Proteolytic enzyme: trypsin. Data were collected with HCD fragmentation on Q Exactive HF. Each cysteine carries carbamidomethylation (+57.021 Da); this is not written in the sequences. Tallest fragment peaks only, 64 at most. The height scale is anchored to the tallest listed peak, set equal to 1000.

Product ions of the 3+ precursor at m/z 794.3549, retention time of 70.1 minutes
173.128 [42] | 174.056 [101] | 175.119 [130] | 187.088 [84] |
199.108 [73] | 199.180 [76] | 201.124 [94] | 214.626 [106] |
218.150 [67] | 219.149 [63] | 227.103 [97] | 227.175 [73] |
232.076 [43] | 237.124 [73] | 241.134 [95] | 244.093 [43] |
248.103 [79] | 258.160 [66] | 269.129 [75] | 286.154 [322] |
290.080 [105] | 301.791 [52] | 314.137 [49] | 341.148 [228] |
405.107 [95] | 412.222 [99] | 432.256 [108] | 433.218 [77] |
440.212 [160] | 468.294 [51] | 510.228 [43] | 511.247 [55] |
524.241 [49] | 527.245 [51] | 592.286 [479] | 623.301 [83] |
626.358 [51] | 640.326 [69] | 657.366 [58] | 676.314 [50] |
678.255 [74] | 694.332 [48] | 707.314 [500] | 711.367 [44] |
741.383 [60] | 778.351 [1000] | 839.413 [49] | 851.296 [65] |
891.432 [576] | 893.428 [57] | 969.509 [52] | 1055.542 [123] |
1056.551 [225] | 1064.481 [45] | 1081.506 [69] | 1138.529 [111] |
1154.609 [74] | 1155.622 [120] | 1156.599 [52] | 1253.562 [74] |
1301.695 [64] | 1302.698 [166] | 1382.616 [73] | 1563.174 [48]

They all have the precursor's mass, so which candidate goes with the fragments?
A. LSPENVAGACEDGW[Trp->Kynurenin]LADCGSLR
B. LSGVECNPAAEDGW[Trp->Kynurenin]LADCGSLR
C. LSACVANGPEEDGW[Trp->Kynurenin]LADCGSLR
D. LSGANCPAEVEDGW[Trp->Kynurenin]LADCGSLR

A
Matches among the b and y ions: 14 for A, 11 for B, 11 for C and 11 for D.

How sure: 0.90
Peak assignments:
mz,ion
173.128,a2
175.119,y1
199.108,int(PE-CO)
201.124,b2
227.103,int(PE)
232.076,int(AC)
244.093,int(EN)
248.103,int(GW[Trp->Kynurenin])
290.080,int(CE)
341.148,int(PEN)
405.107,int(CED)
432.256,y4
440.212,int(PENV)
511.247,int(PENVA)
524.241,b5-NH3
592.286,y5
623.301,b6-NH3
640.326,b6
694.332,b7-NH3
707.314,y6
711.367,b7
778.351,y7
839.413,b9
891.432,y8
1064.481,y9-NH3
1081.506,y9
1138.529,y10
1253.562,y11
1382.616,y12